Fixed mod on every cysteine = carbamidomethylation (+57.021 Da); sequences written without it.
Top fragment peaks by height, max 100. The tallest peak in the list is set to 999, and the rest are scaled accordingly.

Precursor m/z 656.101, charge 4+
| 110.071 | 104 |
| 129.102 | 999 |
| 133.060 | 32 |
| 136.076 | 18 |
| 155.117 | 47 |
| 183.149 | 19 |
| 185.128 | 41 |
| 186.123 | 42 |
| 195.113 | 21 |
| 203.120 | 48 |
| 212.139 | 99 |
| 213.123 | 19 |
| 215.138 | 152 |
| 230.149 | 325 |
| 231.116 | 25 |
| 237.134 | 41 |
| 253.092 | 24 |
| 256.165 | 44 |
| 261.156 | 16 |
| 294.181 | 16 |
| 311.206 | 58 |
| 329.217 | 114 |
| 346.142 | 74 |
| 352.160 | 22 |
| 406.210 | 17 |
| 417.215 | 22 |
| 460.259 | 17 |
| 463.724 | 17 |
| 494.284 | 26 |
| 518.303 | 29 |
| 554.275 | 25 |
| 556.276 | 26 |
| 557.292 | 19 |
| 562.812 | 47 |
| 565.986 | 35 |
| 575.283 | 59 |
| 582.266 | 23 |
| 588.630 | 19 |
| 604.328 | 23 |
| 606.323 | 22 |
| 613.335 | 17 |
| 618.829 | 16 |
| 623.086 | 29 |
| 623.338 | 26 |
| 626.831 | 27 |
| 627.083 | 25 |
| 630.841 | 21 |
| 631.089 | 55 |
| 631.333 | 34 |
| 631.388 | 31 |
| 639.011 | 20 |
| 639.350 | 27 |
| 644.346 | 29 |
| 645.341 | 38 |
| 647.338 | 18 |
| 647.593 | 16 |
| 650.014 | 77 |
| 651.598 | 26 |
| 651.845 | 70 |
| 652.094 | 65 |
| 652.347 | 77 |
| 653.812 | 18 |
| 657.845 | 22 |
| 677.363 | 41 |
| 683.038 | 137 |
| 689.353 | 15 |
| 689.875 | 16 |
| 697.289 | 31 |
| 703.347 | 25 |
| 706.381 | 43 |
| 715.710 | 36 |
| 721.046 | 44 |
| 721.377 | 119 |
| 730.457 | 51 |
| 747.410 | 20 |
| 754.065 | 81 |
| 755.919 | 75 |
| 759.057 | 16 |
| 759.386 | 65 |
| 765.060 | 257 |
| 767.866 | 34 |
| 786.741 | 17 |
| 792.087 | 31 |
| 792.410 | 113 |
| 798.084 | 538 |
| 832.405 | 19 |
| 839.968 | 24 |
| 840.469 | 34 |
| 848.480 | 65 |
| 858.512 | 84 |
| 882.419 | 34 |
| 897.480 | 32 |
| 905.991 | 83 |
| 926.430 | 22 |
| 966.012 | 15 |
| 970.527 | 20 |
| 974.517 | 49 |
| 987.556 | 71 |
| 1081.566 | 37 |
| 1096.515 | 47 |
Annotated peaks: {"y1 +N": 133.060, "y2 +K": 261.156, "y4 +RT": 518.303, "y5 +L": 631.388, "y6 +V": 730.457, "y7 +Q": 858.512, "y8 +E": 987.556, "y8++": 494.284, "y9++ +H": 562.812, "y10++ +T": 613.335, "y12++ +VS": 706.381, "y13++ +V": 755.919, "y15++ +GK": 848.480, "y15+++": 565.986, "y16++ +D": 905.991, "y16+++": 604.328, "y17++ +H": 974.517, "y17+++": 650.014, "y18+++ +V": 683.038, "y19++ +D": 1081.566, "y19+++": 721.377, "y20+++ +M": 765.060, "y21+++ +V": 798.084, "y22++++ +K": 630.841, "b2 +TK": 230.149, "b3 +V": 329.217, "b4 +M": 460.259, "b5 +D": 575.283, "b7++ +VH": 406.210, "b8 +D": 926.430, "b8++": 463.724, "b10++ +GK": 556.276, "b16+++": 588.630, "b20+++": 754.065, "y8-NH3": 970.527, "y13-NH3++": 747.410, "y15-NH3++": 839.968, "y16-NH3++": 897.480, "y17-NH3++": 966.012, "b2-H2O": 212.139, "b2-NH3": 213.123, "b3-H2O": 311.206, "precursor-H2O++++": 651.598, "precursor-NH3++++": 651.845, "int. GK": 186.123, "int. VM-CO": 203.120, "int. VM": 231.116, "int. VH": 237.134, "int. HD": 253.092, "int. VMD": 346.142, "int. DVH": 352.160, "imm H": 110.071, "y22++++ M+1": 631.089, "precursor-NH3++++ M+1": 652.094, "precursor-NH3++++ M+2": 652.347, "y15-NH3++ M+1": 840.469}
Sequence: TKVMDVHDGKVVSTHEQVLRTKN 0.99
Modified residues: none; Chemical formula: C111H189N35O36S; Monoisotopic mass: 2620.3755 Da; Intensity explained: 60%; Stretches of unproven order: G9-K10, V12-S13

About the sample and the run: The material is from Homo sapiens. For these spectra the fragmentation method was HCD.